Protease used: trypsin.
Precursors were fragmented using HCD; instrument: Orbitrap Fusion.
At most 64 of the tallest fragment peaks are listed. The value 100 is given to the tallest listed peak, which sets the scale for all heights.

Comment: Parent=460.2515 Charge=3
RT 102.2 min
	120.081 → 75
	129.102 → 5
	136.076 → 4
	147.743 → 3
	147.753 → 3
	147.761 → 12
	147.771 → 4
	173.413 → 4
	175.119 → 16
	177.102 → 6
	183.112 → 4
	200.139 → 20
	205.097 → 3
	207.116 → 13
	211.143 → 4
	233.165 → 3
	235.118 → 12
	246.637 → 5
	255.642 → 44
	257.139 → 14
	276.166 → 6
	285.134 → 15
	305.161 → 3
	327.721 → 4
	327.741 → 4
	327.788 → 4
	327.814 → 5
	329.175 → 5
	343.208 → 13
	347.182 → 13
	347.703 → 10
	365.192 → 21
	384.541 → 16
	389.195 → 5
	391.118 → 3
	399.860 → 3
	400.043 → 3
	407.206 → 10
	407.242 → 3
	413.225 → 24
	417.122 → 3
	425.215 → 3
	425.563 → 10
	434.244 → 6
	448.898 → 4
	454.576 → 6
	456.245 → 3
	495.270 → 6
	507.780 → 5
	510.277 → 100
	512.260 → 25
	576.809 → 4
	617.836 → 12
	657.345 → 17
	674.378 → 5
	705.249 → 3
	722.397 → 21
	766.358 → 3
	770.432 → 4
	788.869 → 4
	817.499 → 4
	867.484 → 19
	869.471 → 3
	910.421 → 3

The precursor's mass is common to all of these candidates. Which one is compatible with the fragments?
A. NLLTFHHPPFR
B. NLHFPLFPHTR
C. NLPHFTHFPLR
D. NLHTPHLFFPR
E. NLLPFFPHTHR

Final answer: B, NLHFPLFPHTR.

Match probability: 99%
Assigned peaks: 175.119: y1; 276.166: y2; 413.225: y3; 207.116: y3^2; 510.277: y4; 255.642: y4^2; 657.345: y5; 329.175: y5^2; 770.432: y6; 867.484: y7; 434.244: y7^2; 507.780: y8^2; 384.541: y9^3; 365.192: b3; 512.260: b4; 305.161: b5^2; 722.397: b6; 869.471: b7; 246.637: y4-18^2; 347.182: b3-18; 200.139: a2; 454.576: precursor-17^3; 211.143: internal PL; 235.118: internal PH; 257.139: internal HF-28; 285.134: internal HF; 495.270: internal LHFP; 120.081: immonium F